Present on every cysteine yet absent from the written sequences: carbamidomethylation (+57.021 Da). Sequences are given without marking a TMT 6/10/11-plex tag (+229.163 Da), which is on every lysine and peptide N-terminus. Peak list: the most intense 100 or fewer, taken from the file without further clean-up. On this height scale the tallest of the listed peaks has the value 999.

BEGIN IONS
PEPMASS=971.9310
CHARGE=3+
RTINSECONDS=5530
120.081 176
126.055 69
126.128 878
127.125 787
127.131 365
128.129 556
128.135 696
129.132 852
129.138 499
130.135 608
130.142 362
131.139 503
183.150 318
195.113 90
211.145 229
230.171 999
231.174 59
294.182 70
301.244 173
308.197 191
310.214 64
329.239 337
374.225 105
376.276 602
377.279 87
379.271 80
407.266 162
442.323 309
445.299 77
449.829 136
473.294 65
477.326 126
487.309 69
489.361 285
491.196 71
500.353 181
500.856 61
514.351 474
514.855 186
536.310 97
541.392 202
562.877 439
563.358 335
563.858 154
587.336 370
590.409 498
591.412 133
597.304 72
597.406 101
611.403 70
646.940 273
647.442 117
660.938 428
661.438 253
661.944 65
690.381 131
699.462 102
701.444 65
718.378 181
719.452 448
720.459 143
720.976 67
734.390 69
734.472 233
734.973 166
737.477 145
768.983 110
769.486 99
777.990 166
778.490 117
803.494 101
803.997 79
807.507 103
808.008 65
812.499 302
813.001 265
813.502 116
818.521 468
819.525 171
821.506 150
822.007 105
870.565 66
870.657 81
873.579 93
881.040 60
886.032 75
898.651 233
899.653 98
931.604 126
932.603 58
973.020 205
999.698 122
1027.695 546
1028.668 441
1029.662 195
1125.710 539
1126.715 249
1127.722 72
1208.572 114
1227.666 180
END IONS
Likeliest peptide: VIVKEPPVFSSFPPIVETLK
Assignment confidence: 99%
PTMs: only the fixed ones | Calculated monoisotopic mass: 2912.7599 Da | Mass error: +3.9 ppm | Matched intensity: 83% | Bond coverage: 18 of 19 | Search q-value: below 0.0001 | From protein: Titin (Ttn, A2ASS6) | Residues: 6399-6418 | Order not shown by the fragments: none
Assigned peaks: whole tag = 230.171; tag reporter = 126.128; tag reporter = 129.132; tag reporter = 127.125; tag reporter = 128.135; tag reporter = 130.135; y1 = 376.276; tag reporter = 128.129; b5 = 1027.695; y8 = 1125.710; tag reporter = 131.139; tag reporter = 129.138; y3 = 590.409; b5 2+ = 514.351; y5 = 818.521; y4 = 719.452; b6 2+ = 562.877; b8 2+ = 660.938; tag reporter = 127.131; tag reporter = 130.142; b1 = 329.239; y8 2+ = 563.358; internal PI-CO = 183.150; b2 = 442.323; b11-H2O 2+ = 812.499; y2 = 489.361; b11-H2O 2+ iso1 = 813.001; b8 2+ iso1 = 661.438; y8 iso1 = 1126.715; b4 = 898.651; b9 2+ = 734.472; internal PI = 211.145; b3 = 541.392; internal PPI = 308.197; b5 2+ iso1 = 514.855; Imm-F = 120.081; a1 = 301.244; y5 iso1 = 819.525; b9 2+ iso1 = 734.973; b10 2+ = 777.990; internal PPIV = 407.266; y8 2+ iso1 = 563.858; b11 2+ = 821.506; y4 iso1 = 720.459; b4 2+ = 449.829; y3 iso1 = 591.412; y6 = 931.604; a5 = 999.698; b10 2+ iso1 = 778.490; b11-H2O 2+ iso2 = 813.502; b10-H2O 2+ = 768.983; b11 2+ iso1 = 822.007; internal IVKE = 699.462; b10-H2O 2+ iso1 = 769.486; b4 iso1 = 899.653; internal PPIVE = 536.310; internal PP = 195.113; y1 iso1 = 377.279; a4 = 870.657; b12-H2O 2+ = 886.032; y8 iso2 = 1127.722; internal PPV = 294.182; b7 2+ = 611.403; internal KE = 487.309; y4-H2O = 701.444; b8 2+ iso2 = 661.944; internal PIV = 310.214; whole tag iso1 = 231.174; y6 iso1 = 932.603

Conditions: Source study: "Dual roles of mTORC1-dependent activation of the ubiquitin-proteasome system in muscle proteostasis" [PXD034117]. The analysed material came from Mus musculus. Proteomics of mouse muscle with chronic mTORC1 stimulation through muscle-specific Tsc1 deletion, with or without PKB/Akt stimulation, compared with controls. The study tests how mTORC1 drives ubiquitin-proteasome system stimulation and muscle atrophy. Experimental condition: material: skeletal muscle. The protease here was trypsin. Mass spectrometer used: Q Exactive HF.